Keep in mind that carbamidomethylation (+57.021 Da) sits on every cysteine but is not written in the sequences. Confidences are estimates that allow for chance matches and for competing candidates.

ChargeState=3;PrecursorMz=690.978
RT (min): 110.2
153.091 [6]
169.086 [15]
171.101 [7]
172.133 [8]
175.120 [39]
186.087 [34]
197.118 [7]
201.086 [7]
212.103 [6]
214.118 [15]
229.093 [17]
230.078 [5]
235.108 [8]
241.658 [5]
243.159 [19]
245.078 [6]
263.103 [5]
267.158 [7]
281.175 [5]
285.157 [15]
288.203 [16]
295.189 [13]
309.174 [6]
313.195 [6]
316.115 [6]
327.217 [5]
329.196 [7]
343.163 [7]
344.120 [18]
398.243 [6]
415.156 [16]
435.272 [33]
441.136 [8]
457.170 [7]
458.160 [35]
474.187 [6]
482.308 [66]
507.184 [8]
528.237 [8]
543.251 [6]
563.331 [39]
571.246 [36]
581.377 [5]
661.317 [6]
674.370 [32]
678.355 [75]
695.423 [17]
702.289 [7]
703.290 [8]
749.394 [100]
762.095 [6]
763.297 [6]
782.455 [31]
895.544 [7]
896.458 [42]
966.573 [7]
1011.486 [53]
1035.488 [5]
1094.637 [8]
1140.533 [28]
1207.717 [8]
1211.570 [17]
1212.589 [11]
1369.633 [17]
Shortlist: {"(carb)-GQNDLMGTAEDFADQFLR": 0.98}
Modifications: carbamylation on the N-terminus; Formula: C87H131N25O32S; Calculated mass: 2069.9113 Da; Intensity explained: 56%; Bonds covered: 14 of 17; Protein match: Surfeit locus protein 4 (SURF4, O15260); Protein positions: 2-19; Protein's organism: Homo sapiens; Neutral mass: 2069.912 Da; Order taken from the database: G1-Q2, N3-D4, G7-T8
Fragment annotation: {"175.120": "y(1)+", "201.086": "internal-AE", "229.093": "b(2)+", "230.078": "internal-ND", "235.108": "internal-DF-CO", "245.078": "internal-ED", "263.103": "internal-DF", "288.203": "y(2)+", "316.115": "internal-AED", "343.163": "internal-NDL", "435.272": "y(3)+", "441.136": "b(4)-NH3+", "458.160": "b(4)+", "543.251": "a(5)+", "563.331": "y(4)+", "571.246": "b(5)+", "678.355": "y(5)+", "702.289": "b(6)+", "749.394": "y(6)+", "896.458": "y(7)+", "1011.486": "y(8)+", "1140.533": "y(9)+", "1211.570": "y(10)+", "1369.633": "y(12)+"}

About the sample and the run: Species: Homo sapiens. Sample conditions: strain: U2OS; treatment: hydroxyurea; time: 24 h; extract: His10-SUMO-2 conjugate purification (denaturing). enzyme=trypsin. Fragmentation by HCD.